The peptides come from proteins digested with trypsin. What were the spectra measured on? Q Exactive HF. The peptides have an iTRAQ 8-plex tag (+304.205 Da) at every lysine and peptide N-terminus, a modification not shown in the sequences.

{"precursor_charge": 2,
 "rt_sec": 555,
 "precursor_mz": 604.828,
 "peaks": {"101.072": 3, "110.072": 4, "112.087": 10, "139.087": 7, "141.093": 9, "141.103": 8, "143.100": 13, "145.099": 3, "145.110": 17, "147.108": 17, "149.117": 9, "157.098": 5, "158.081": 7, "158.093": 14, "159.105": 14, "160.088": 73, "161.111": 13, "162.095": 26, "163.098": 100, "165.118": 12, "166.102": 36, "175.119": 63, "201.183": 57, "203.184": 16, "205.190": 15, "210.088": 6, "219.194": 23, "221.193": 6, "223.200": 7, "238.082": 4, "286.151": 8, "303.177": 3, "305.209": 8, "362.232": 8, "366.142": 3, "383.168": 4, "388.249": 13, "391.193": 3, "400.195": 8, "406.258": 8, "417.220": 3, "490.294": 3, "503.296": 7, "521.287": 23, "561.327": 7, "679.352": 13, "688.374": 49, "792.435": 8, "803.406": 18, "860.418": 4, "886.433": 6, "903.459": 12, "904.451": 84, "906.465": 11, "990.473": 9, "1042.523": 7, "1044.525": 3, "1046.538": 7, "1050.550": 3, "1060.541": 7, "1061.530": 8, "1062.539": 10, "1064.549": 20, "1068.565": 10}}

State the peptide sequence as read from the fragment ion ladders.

A neutral mass of 1207.641 Da follows from the precursor at m/z 604.828 with charge 2+.

The y ladder begins at 19.018 (water plus a proton) and is read from the C-terminus:
y1 175.119: +156.101 = R
y2 303.177: +128.058 = Q
y3 417.220: +114.043 = N
y? 688.374: +271.154 = a gap of unknown composition
y? 803.406: +115.032 = D
Remainder from the last y ion to MH+: 405.24 = T with the terminal +304.21

We read the b series from the N-terminus, starting from a proton (1.007):
b1 406.258: +405.251 = T with the terminal +304.21
b2 521.287: +115.029 = D
b4 679.352: +158.065 = perhaps A + S, or G + T (order unknown)
b5 792.435: +113.083 = L/I
Remaining mass between the last b ion and MH+ - H2O: 398.20 = a gap of unknown composition

Putting the steps together: TD{158.065}LNQR. This is not a full sequence. Any L could be I.

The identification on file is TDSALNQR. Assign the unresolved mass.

SA accounts for the 158.065 gap (calc. 158.069).
Whole peptide: calculated 1207.646 Da, measured 1207.641.

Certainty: 0.99
Annotation:
immonium Q	101.072
immonium R-NH3	112.087
y(1)-NH3	158.093
y(1)	175.119
y(2)-NH3	286.151
y(2)	303.177
y(3)-NH3	400.195
b(1)	406.258
y(3)	417.220
b(2)	521.287
b(4)	679.352
y(6)	688.374
b(5)	792.435
y(7)	803.406